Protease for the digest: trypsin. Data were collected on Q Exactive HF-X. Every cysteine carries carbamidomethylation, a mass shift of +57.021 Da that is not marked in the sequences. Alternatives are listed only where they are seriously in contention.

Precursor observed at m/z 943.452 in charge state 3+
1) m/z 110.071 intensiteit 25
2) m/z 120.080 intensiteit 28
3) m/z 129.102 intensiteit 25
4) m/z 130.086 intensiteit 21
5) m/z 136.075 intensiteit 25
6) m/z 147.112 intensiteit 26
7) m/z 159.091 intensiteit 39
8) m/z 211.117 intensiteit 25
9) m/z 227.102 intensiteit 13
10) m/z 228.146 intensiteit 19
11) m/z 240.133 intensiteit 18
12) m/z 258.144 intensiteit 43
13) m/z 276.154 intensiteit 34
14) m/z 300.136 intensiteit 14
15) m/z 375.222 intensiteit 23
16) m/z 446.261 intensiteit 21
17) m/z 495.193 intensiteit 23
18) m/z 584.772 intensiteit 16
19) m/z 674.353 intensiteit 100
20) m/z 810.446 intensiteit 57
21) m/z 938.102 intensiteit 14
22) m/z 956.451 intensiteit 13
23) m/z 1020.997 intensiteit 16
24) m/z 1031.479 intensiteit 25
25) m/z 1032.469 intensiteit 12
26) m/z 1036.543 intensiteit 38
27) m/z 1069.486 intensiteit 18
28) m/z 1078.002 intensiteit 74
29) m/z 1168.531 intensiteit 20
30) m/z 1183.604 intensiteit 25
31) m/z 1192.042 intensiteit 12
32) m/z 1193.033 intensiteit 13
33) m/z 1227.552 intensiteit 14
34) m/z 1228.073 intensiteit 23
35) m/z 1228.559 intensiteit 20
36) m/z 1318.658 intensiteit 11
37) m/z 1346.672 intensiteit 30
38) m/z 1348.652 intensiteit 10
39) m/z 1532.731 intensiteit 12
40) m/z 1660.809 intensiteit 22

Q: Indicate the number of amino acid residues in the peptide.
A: 24 amino acid residues.

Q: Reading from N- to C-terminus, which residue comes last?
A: Lysine [K].

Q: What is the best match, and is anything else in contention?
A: ARPAALTEPEFYWQHNQDPMAVEK
Match confidence: confident

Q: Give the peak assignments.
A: Imm-H (110.071) | Imm-F (120.080) | y1-H2O (129.102) | y1-NH3 (130.086) | Imm-Y (136.075) | y1 (147.112) | Imm-W (159.091) | b2-NH3 (211.117) | internal EP (227.102) | b2 (228.146) | internal PAA (240.133) | y2-H2O (258.144) | y2 (276.154) | internal PMA (300.136) | y3 (375.222) | y4 (446.261) | internal HNQD (495.193) | y10++ (584.772) | y6 (674.353) | b8 (810.446) | b16++ (956.451) | y9 (1031.479) | b10 (1036.543) | b18-NH3++ (1069.486) | b18++ (1078.002) | y10 (1168.531) | b11 (1183.604) | b20++ (1192.042) | b21++ (1227.552) | b12 (1346.672) | b13 (1532.731) | b14 (1660.809)

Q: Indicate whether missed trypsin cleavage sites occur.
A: No.

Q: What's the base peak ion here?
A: m/z 674.353, ion y6, the last 6 residues (PMAVEK), charge 1+.

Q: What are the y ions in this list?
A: y1, y2, y3, y4, y6, y9 and y10.